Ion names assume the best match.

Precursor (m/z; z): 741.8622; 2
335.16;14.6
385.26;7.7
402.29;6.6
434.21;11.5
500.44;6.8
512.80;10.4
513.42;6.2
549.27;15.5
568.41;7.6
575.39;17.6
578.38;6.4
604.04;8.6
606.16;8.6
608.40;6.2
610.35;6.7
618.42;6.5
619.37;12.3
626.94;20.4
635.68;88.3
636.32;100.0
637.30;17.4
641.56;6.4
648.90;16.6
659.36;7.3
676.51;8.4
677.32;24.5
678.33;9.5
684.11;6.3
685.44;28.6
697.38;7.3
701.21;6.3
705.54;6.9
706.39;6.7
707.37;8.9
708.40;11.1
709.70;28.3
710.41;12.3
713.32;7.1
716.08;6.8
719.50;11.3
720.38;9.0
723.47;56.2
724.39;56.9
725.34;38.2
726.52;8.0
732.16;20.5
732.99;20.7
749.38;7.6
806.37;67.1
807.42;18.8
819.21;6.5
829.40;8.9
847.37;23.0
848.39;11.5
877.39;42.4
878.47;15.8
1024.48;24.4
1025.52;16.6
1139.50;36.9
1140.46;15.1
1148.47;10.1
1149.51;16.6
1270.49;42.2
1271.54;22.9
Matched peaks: y3 at 335.16 | y4 at 434.21 | y5 at 549.27 | y6 at 636.32 | y7 at 749.38 | y8 at 806.37 | y9 at 877.39 | y10 at 1024.48 | y10++ at 512.80 | y11 at 1139.50 | y12 at 1270.49 | y12++ at 635.68 | y13++ at 685.44 | b5 at 606.16 | b6 at 677.32 | b8 at 847.37 | b11 at 1148.47 | y6-H2O at 618.42 | y12-H2O++ at 626.94 | b6-H2O at 659.36 | b8-H2O at 829.40 | a5 at 578.38 | p-H2O++ at 732.99 | y6 13C at 637.30 | b6 13C at 678.33 | y8 13C at 807.42 | b8 13C at 848.39 | y9 13C at 878.47 | y10 13C at 1025.52 | y11 13C at 1140.46 | y12 13C at 1271.54
Peptide call: IVMDM[Oxidation]AGISDVTSK
How sure: very high, 99%
Formula: C61H107N15O23S2
Precursor mass error: -0.5 ppm
Share of listed intensity explained: 63%
Measured neutral mass: 1481.710 Da

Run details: Proteins were subjected to digestion with trypsin. MS instrument: LTQ Orbitrap Velos | fragmentation: CID. Low-resolution MS/MS; allow 0.5 m/z on fragment masses.